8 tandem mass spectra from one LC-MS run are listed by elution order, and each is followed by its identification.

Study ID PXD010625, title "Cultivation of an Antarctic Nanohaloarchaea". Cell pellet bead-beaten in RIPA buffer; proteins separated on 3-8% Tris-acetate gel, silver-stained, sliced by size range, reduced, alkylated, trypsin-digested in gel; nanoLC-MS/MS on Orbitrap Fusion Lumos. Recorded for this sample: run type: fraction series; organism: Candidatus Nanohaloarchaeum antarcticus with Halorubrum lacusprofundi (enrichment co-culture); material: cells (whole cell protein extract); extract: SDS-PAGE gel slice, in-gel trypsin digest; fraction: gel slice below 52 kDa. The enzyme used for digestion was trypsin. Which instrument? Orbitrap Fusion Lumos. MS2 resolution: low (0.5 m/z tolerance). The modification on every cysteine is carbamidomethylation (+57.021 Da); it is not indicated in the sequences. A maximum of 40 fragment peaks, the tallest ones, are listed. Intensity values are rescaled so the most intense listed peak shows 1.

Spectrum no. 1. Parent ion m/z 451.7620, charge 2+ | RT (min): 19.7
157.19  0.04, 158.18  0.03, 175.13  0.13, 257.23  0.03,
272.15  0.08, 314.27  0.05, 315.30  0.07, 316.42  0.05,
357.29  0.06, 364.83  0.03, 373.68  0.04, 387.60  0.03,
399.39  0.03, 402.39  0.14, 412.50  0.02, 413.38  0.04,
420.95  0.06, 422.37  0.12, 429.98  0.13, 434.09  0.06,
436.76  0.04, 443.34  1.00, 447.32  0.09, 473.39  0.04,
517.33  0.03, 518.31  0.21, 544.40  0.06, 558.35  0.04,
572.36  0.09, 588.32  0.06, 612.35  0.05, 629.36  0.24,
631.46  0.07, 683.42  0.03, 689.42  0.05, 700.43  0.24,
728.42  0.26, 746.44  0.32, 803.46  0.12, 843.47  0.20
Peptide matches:
* RGTASVGVR	secure
Observed mass: 901.509 Da
Identified fragments:
157.19  0.04 y1-H2O, 158.18  0.03 unknown, 175.13  0.13 y1, 257.23  0.03 y2-NH3,
272.15  0.08 unknown, 314.27  0.05 y3-NH3, 315.30  0.07 unknown, 316.42  0.05 unknown,
357.29  0.06 unknown, 364.83  0.03 unknown, 373.68  0.04 y8++, 387.60  0.03 unknown,
399.39  0.03 unknown, 402.39  0.14 unknown, 412.50  0.02 unknown, 413.38  0.04 unknown,
420.95  0.06 unknown, 422.37  0.12 unknown, 429.98  0.13 unknown, 434.09  0.06 unknown,
436.76  0.04 unknown, 443.34  1.00 unknown, 447.32  0.09 unknown, 473.39  0.04 b5,
517.33  0.03 y5, 518.31  0.21 unknown, 544.40  0.06 a6, 558.35  0.04 unknown,
572.36  0.09 b6, 588.32  0.06 y6, 612.35  0.05 b7-NH3, 629.36  0.24 b7,
631.46  0.07 unknown, 683.42  0.03 unknown, 689.42  0.05 y7, 700.43  0.24 a8,
728.42  0.26 b8, 746.44  0.32 y8, 803.46  0.12 unknown, 843.47  0.20 unknown

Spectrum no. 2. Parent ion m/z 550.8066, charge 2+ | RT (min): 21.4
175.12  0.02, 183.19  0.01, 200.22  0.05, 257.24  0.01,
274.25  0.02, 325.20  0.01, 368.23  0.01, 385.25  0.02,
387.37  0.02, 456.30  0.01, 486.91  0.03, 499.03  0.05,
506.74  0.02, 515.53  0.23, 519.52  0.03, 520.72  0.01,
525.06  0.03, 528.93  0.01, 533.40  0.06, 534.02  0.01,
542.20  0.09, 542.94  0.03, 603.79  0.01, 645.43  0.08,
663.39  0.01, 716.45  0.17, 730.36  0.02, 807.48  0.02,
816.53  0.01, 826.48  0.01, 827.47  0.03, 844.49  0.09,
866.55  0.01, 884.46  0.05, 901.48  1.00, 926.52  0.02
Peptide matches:
* AKGQAEEIVR	secure
Observed mass: 1099.599 Da
Identified fragments:
175.12  0.02 y1, 183.19  0.01 b2-NH3, 200.22  0.05 b2, 257.24  0.01 unknown,
274.25  0.02 y2, 325.20  0.01 unknown, 368.23  0.01 unknown, 385.25  0.02 unknown,
387.37  0.02 y3, 456.30  0.01 b5, 486.91  0.03 unknown, 499.03  0.05 unknown,
506.74  0.02 unknown, 515.53  0.23 y9++, 519.52  0.03 unknown, 520.72  0.01 unknown,
525.06  0.03 unknown, 528.93  0.01 unknown, 533.40  0.06 unknown, 534.02  0.01 unknown,
542.20  0.09 unknown, 542.94  0.03 unknown, 603.79  0.01 unknown, 645.43  0.08 y5,
663.39  0.01 unknown, 716.45  0.17 y6, 730.36  0.02 unknown, 807.48  0.02 unknown,
816.53  0.01 unknown, 826.48  0.01 unknown, 827.47  0.03 unknown, 844.49  0.09 y7,
866.55  0.01 unknown, 884.46  0.05 y8-NH3, 901.48  1.00 y8, 926.52  0.02 b9

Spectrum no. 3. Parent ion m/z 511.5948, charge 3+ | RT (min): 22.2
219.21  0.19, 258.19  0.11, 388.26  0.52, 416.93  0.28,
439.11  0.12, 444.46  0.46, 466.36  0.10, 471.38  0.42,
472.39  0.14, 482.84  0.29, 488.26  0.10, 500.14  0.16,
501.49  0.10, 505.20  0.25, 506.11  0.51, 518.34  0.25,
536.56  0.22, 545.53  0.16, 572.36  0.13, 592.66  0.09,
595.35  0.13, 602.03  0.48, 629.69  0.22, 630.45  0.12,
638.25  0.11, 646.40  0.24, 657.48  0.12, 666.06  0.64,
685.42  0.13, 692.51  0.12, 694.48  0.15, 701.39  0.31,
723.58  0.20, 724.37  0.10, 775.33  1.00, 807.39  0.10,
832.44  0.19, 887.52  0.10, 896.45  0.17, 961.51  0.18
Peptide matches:
* SDKIQEWKNEQK	secure
Observed mass: 1531.763 Da
Identified fragments:
219.21  0.19 unknown, 258.19  0.11 y2-NH3, 388.26  0.52 unknown, 416.93  0.28 y6++,
439.11  0.12 unknown, 444.46  0.46 b7++ or y10+++, 466.36  0.10 unknown, 471.38  0.42 unknown,
472.39  0.14 unknown, 482.84  0.29 y11+++, 488.26  0.10 unknown, 500.14  0.16 unknown,
501.49  0.10 unknown, 505.20  0.25 unknown, 506.11  0.51 unknown, 518.34  0.25 y4,
536.56  0.22 unknown, 545.53  0.16 y8++, 572.36  0.13 b5, 592.66  0.09 unknown,
595.35  0.13 unknown, 602.03  0.48 y9++, 629.69  0.22 unknown, 630.45  0.12 unknown,
638.25  0.11 unknown, 646.40  0.24 y5, 657.48  0.12 unknown, 666.06  0.64 y10++,
685.42  0.13 unknown, 692.51  0.12 unknown, 694.48  0.15 unknown, 701.39  0.31 b6,
723.58  0.20 y11++, 724.37  0.10 unknown, 775.33  1.00 unknown, 807.39  0.10 unknown,
832.44  0.19 y6, 887.52  0.10 b7, 896.45  0.17 unknown, 961.51  0.18 y7

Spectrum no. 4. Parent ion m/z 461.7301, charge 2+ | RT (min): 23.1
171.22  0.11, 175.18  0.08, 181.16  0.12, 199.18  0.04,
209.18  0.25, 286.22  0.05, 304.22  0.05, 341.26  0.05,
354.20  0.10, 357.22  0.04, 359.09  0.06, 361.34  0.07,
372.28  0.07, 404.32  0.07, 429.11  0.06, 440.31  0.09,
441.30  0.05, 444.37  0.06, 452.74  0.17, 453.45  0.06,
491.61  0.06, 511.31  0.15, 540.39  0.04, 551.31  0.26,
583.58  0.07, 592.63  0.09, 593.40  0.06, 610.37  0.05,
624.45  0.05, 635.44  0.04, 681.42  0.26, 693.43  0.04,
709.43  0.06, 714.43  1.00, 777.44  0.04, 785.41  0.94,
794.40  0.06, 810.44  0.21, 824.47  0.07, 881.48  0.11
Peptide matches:
* HAYFSAAR	secure
Observed mass: 921.446 Da
Identified fragments:
171.22  0.11 unknown, 175.18  0.08 y1, 181.16  0.12 a2, 199.18  0.04 unknown,
209.18  0.25 b2, 286.22  0.05 unknown, 304.22  0.05 unknown, 341.26  0.05 unknown,
354.20  0.10 b3-H2O, 357.22  0.04 unknown, 359.09  0.06 unknown, 361.34  0.07 unknown,
372.28  0.07 b3, 404.32  0.07 y4, 429.11  0.06 unknown, 440.31  0.09 unknown,
441.30  0.05 unknown, 444.37  0.06 unknown, 452.74  0.17 prec-H2O++, 453.45  0.06 unknown,
491.61  0.06 unknown, 511.31  0.15 unknown, 540.39  0.04 unknown, 551.31  0.26 y5,
583.58  0.07 unknown, 592.63  0.09 unknown, 593.40  0.06 unknown, 610.37  0.05 unknown,
624.45  0.05 unknown, 635.44  0.04 unknown, 681.42  0.26 unknown, 693.43  0.04 unknown,
709.43  0.06 unknown, 714.43  1.00 y6, 777.44  0.04 unknown, 785.41  0.94 y7,
794.40  0.06 unknown, 810.44  0.21 unknown, 824.47  0.07 unknown, 881.48  0.11 unknown

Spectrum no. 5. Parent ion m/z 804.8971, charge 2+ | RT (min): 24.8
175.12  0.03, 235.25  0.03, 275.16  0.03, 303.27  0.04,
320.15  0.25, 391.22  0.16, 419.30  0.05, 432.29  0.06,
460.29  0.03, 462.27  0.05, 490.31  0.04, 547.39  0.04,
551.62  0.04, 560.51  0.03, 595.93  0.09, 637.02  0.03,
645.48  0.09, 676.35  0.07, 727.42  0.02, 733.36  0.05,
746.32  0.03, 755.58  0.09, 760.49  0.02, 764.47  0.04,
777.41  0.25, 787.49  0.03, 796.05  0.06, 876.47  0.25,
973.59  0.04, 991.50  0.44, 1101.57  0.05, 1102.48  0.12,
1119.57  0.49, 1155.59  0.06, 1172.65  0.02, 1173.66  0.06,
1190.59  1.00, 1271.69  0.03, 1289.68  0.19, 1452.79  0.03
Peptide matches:
* VGYVAQDVTEDEKR	secure
Observed mass: 1607.780 Da
Identified fragments:
175.12  0.03 y1, 235.25  0.03 unknown, 275.16  0.03 unknown, 303.27  0.04 y2,
320.15  0.25 b3, 391.22  0.16 a4, 419.30  0.05 b4, 432.29  0.06 y3,
460.29  0.03 unknown, 462.27  0.05 a5, 490.31  0.04 b5, 547.39  0.04 y4,
551.62  0.04 unknown, 560.51  0.03 y9++, 595.93  0.09 y10++, 637.02  0.03 unknown,
645.48  0.09 y11++, 676.35  0.07 y5, 727.42  0.02 unknown, 733.36  0.05 b7,
746.32  0.03 unknown, 755.58  0.09 y13++, 760.49  0.02 y6-NH3, 764.47  0.04 unknown,
777.41  0.25 y6, 787.49  0.03 unknown, 796.05  0.06 prec-H2O++, 876.47  0.25 y7,
973.59  0.04 y8-H2O, 991.50  0.44 y8, 1101.57  0.05 y9-H2O, 1102.48  0.12 y9-NH3,
1119.57  0.49 y9, 1155.59  0.06 unknown, 1172.65  0.02 y10-H2O, 1173.66  0.06 y10-NH3,
1190.59  1.00 y10, 1271.69  0.03 y11-H2O, 1289.68  0.19 y11, 1452.79  0.03 y12

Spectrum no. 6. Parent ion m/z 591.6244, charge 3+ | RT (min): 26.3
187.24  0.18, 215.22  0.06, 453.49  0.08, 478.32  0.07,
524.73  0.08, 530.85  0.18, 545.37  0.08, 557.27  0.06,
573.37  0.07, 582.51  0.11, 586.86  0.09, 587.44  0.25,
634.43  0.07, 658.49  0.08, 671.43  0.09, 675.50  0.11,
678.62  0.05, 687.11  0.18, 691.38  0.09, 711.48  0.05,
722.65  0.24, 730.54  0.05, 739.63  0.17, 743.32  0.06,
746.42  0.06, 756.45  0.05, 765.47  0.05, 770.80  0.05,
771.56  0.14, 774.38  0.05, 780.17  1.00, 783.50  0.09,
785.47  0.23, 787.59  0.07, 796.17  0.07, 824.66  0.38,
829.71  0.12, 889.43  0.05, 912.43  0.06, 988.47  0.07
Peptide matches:
* TIDAGDRCVPTPESVR	secure
Observed mass: 1771.851 Da
Identified fragments:
187.24  0.18 a2, 215.22  0.06 b2, 453.49  0.08 unknown, 478.32  0.07 unknown,
524.73  0.08 unknown, 530.85  0.18 unknown, 545.37  0.08 a6, 557.27  0.06 unknown,
573.37  0.07 b6, 582.51  0.11 unknown, 586.86  0.09 unknown, 587.44  0.25 y5,
634.43  0.07 unknown, 658.49  0.08 y11++, 671.43  0.09 y6-NH3, 675.50  0.11 unknown,
678.62  0.05 unknown, 687.11  0.18 y12++, 691.38  0.09 unknown, 711.48  0.05 b7-H2O,
722.65  0.24 y13++, 730.54  0.05 unknown, 739.63  0.17 unknown, 743.32  0.06 unknown,
746.42  0.06 unknown, 756.45  0.05 unknown, 765.47  0.05 unknown, 770.80  0.05 unknown,
771.56  0.14 unknown, 774.38  0.05 unknown, 780.17  1.00 y14++, 783.50  0.09 unknown,
785.47  0.23 y7, 787.59  0.07 unknown, 796.17  0.07 unknown, 824.66  0.38 unknown,
829.71  0.12 unknown, 889.43  0.05 b8, 912.43  0.06 unknown, 988.47  0.07 b9

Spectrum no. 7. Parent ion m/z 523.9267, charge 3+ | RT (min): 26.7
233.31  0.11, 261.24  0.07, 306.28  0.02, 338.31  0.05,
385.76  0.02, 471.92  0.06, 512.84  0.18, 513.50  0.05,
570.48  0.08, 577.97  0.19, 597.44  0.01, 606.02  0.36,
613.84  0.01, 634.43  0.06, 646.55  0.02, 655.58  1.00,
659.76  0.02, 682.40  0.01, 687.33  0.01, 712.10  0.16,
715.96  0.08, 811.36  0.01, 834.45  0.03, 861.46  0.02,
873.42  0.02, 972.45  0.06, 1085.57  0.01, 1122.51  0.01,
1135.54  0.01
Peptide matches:
* FLVADGRESGAEYR	secure
Observed mass: 1568.758 Da
Identified fragments:
233.31  0.11 a2, 261.24  0.07 b2, 306.28  0.02 unknown, 338.31  0.05 y2,
385.76  0.02 unknown, 471.92  0.06 unknown, 512.84  0.18 y9++, 513.50  0.05 unknown,
570.48  0.08 y10++, 577.97  0.19 unknown, 597.44  0.01 unknown, 606.02  0.36 y11++,
613.84  0.01 unknown, 634.43  0.06 unknown, 646.55  0.02 y12-H2O++, 655.58  1.00 y12++,
659.76  0.02 unknown, 682.40  0.01 unknown, 687.33  0.01 unknown, 712.10  0.16 y13++,
715.96  0.08 unknown, 811.36  0.01 y7, 834.45  0.03 unknown, 861.46  0.02 unknown,
873.42  0.02 unknown, 972.45  0.06 unknown, 1085.57  0.01 unknown, 1122.51  0.01 unknown,
1135.54  0.01 unknown

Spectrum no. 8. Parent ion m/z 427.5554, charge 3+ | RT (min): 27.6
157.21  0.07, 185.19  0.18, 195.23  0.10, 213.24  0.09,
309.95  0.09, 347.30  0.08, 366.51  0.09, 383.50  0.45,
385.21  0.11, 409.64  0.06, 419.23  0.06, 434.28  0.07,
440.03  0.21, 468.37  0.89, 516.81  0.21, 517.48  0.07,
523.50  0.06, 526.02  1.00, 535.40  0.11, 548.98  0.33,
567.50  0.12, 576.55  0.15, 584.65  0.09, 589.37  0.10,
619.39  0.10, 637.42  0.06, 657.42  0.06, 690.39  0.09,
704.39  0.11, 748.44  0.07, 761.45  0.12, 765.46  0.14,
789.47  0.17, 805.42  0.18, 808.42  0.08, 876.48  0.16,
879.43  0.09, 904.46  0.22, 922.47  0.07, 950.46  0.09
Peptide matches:
* ETDGLFRDTVK	secure
Observed mass: 1279.644 Da
Identified fragments:
157.21  0.07 unknown, 185.19  0.18 unknown, 195.23  0.10 unknown, 213.24  0.09 unknown,
309.95  0.09 y5++, 347.30  0.08 y3, 366.51  0.09 unknown, 383.50  0.45 y6++,
385.21  0.11 b4-H2O, 409.64  0.06 unknown, 419.23  0.06 unknown, 434.28  0.07 unknown,
440.03  0.21 y7++, 468.37  0.89 y8++, 516.81  0.21 y9-H2O++, 517.48  0.07 unknown,
523.50  0.06 unknown, 526.02  1.00 y9++, 535.40  0.11 unknown, 548.98  0.33 unknown,
567.50  0.12 y10-H2O++ or b10++, 576.55  0.15 y10++, 584.65  0.09 unknown, 589.37  0.10 unknown,
619.39  0.10 unknown, 637.42  0.06 unknown, 657.42  0.06 unknown, 690.39  0.09 unknown,
704.39  0.11 unknown, 748.44  0.07 y6-NH3, 761.45  0.12 unknown, 765.46  0.14 y6,
789.47  0.17 unknown, 805.42  0.18 unknown, 808.42  0.08 unknown, 876.48  0.16 unknown,
879.43  0.09 unknown, 904.46  0.22 unknown, 922.47  0.07 unknown, 950.46  0.09 unknown